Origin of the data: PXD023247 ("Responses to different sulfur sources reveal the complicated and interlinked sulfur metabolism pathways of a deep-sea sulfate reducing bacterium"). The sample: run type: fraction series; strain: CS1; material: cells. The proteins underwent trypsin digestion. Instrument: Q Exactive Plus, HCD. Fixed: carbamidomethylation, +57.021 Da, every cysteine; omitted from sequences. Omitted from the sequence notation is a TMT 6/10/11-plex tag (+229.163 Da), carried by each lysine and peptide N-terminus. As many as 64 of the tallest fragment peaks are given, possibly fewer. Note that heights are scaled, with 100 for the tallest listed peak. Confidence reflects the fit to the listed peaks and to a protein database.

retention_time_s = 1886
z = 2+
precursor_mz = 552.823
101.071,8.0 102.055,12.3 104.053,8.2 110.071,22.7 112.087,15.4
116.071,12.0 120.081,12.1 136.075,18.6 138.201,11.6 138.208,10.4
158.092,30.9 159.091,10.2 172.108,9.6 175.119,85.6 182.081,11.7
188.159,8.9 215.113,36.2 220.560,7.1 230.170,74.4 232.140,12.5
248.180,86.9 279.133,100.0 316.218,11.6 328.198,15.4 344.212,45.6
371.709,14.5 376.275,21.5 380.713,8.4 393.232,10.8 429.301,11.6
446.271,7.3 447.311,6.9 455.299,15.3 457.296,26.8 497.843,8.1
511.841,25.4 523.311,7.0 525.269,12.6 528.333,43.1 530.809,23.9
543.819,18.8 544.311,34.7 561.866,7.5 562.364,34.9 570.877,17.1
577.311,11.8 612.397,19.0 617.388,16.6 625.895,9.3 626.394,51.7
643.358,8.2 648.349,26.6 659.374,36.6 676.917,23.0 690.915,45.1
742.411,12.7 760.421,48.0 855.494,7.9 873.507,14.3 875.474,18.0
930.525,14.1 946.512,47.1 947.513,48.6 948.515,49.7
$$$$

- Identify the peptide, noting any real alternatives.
  #1 NLAMTLGR	firm, 99%

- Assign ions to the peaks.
  immonium M	104.05
immonium R-NH3	112.09
y1-NH3	158.09
y1	175.12
y2-NH3	215.11
cleaved tag	230.17
y2	232.14
a1	316.22
y3-NH3	328.20
b1	344.21
a2	429.30
y4	446.27
b2	457.30
b3	528.33
precursor-H2O++	543.82
precursor-NH3++	544.31
y5	577.31
y6	648.35
b4	659.37
b5-H2O	742.41
b5	760.42
b6-H2O	855.49
b6	873.51
b7	930.53

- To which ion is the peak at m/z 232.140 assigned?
  It is y2 at m/z 232.140: the last 2 residues (GR), charge 1+.

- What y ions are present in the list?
  y1, y2, y4, y5 and y6.

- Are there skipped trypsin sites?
  Missed sites: 0.